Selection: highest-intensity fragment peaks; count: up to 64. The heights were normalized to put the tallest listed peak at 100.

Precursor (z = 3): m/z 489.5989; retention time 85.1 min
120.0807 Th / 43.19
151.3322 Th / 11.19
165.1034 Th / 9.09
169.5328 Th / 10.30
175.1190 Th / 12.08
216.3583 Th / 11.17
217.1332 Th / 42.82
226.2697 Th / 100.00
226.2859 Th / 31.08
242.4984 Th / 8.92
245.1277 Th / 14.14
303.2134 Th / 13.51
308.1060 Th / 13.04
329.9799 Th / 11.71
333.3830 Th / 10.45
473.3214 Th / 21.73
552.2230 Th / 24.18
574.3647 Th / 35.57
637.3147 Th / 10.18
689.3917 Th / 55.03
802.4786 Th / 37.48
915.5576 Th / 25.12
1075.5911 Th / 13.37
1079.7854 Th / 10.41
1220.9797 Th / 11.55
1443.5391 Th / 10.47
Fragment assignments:
y1	175.1190
y2	303.2134
y4	473.3214
y5	574.3647
y6	689.3917
y7	802.4786
y8	915.5576
y9	1075.5911
b2	245.1277
b4	552.2230
a2	217.1332
internal FC(+57.02)	308.1060
imm F	120.0807
Leading candidate: PFFC(+57.02)LLDTGLKR, probability 0.99
Chemical formula: C68H107N17O17S
Bonds covered: 9 of 11
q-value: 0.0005
Protein match: Large ribosomal subunit protein uL18 C-terminal eukaryotes domain-containing protein (CHLRE_14g621450v5, A8HP55)
Residues: 141-152
Species: Chlamydomonas reinhardtii
Precursor neutral mass: 1465.775 Da

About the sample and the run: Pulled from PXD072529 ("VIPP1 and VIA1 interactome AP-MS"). Species in the dataset: Synechocystis sp. PCC 6803 and Chlamydomonas reinhardtii. Sample details: extract: co-immunoprecipitation eluate, in-gel trypsin digest. The protease used was trypsin. Spectra were acquired by HCD fragmentation.